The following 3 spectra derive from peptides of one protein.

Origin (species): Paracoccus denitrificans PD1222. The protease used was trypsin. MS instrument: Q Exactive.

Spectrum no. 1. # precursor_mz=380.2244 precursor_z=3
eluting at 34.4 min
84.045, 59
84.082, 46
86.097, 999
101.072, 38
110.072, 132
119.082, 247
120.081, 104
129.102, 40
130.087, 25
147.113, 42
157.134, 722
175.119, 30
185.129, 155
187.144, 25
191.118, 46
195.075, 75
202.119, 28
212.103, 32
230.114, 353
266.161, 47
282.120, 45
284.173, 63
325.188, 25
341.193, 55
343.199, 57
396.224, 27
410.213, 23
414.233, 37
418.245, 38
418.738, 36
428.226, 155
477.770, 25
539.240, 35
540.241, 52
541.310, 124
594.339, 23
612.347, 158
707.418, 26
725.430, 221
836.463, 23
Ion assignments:
mz,ion
147.11,y(1) +K
284.17,y(2) +H
341.19,y(3) +G
428.23,y(4) +S
541.31,y(5) +L
612.35,y(6) +A
725.43,y(7) +L
477.77,y(9)^2 +TQ
185.13,b(2) +AI
414.23,b(4) +TQ
129.10,y(1)-18
130.09,y(1)-17
266.16,y(2)-18
410.21,y(4)-18
594.34,y(6)-18
707.42,y(7)-18
836.46,y(8)-17
418.25,y(8)-18^2
418.74,y(8)-17^2
396.22,b(4)-18
157.13,a(2)
202.12,int(TQ-28)
212.10,int(TQ-18)
230.11,int(TQ)
282.12,int(SGH)
325.19,int(ITQ-18)
343.20,int(ITQ)
84.05,Q-17 immonium
84.08,K-17 immonium
86.10,L/I immonium
101.07,Q immonium
110.07,H immonium
Sequences that fit:
1. AITQLALSGHK | firm, 99%

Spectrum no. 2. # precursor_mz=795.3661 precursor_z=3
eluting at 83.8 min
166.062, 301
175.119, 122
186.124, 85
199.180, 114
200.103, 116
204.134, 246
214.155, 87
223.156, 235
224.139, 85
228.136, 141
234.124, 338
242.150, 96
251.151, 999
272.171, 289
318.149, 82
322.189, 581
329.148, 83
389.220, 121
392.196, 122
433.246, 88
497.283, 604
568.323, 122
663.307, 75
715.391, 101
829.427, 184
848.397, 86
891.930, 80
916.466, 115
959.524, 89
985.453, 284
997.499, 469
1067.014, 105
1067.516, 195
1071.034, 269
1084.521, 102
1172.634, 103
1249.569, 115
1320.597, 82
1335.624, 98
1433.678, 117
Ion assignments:
mz,ion
175.12,y(1) +R
272.17,y(2) +P
497.28,y(4) +PQ
568.32,y(5) +A
715.39,y(6) +F
829.43,y(7) +N
916.47,y(8) +S
1249.57,y(11) +SDM
1320.60,y(12) +A
200.10,b(2) +AQ
329.15,b(3) +E
Sequences that fit:
1. AQEAGAFGFGQASDMSNFAPQPR | firm, 99%
Likely also present: LHALEGDTIVSYVHNAAAEGMGK (3+, m/z 795.06): y(2) 204.13, b(2) 251.15, b(3) 322.19, y(4) 392.20, y(9) 848.40, y(10) 985.45, y(11) 1084.52, y(14) 1433.68

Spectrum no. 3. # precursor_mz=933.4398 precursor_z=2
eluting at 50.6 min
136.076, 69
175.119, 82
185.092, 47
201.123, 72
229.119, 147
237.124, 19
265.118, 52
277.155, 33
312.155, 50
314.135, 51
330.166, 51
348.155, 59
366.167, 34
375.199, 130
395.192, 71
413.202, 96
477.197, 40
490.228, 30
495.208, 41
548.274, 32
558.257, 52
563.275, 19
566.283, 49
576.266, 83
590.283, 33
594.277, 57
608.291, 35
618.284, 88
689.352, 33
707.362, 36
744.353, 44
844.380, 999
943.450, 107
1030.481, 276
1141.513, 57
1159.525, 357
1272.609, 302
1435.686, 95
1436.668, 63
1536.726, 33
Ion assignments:
mz,ion
175.12,y(1) +R
375.20,y(3) +AE
490.23,y(4) +D
618.28,y(6) +GA
844.38,y(8) +PE
943.45,y(9) +V
1030.48,y(10) +S
1159.53,y(11) +E
1272.61,y(12) +I
1536.73,y(14) +TY
229.12,b(2) +VE
330.17,b(3) +T
594.28,b(5) +TY
707.36,b(6) +I
1141.51,y(11)-18
312.16,b(3)-18
413.20,b(4)-18
576.27,b(5)-18
689.35,b(6)-18
201.12,a(2)
566.28,a(5)
237.12,int(TY-28)
265.12,int(TY)
277.16,int(YI)
348.16,int(TTY-18)
366.17,int(TTY)
495.21,int(ETTY)
136.08,Y immonium
Sequences that fit:
1. VETTYIESVPEGADAER | firm, 99%

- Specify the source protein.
  Nucleoside-binding protein (Pden_1766, A1B2W9).

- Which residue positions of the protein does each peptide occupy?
  VETTYIESVPEGADAER (62-78), AITQLALSGHK (79-89), AQEAGAFGFGQASDMSNFAPQPR (226-248).

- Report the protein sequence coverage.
  They cover 14% of the protein, 51 of its 358 residues.